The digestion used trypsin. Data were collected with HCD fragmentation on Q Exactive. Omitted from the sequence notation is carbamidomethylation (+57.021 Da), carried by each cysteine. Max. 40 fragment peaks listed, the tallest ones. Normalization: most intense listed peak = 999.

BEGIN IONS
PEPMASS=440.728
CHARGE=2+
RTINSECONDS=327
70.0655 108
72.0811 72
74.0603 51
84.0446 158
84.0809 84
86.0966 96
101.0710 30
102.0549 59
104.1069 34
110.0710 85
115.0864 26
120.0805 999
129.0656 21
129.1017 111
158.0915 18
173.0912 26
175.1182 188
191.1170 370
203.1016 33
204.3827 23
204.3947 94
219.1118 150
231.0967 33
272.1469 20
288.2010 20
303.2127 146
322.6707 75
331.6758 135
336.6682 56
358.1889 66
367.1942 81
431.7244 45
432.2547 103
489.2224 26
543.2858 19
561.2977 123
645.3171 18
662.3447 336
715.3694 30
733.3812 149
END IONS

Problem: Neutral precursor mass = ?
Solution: 879.441 Da, found by subtracting 1.00728 from the m/z and multiplying the difference by 2.

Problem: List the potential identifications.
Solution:
  FATEEKR, 99%

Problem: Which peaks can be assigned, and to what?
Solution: 74.06: immonium T | 84.04: immonium E-18 | 84.08: immonium K-17 | 102.05: immonium E | 120.08: immonium F | 158.09: y1-17 | 173.09: int(AT) | 175.12: y1 | 191.12: a2 | 203.10: int(TE-28) | 219.11: b2 | 231.10: int(TE) | 272.15: y4-18^2 | 303.21: y2 | 322.67: y5-18^2 | 331.68: y5^2 | 358.19: y6-18^2 | 367.19: y6^2 | 431.72: precursor-18^2 | 432.25: y3 | 543.29: y4-18 | 561.30: y4 | 645.32: y5-17 | 662.34: y5 | 715.37: y6-18 | 733.38: y6

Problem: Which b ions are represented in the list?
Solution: b2.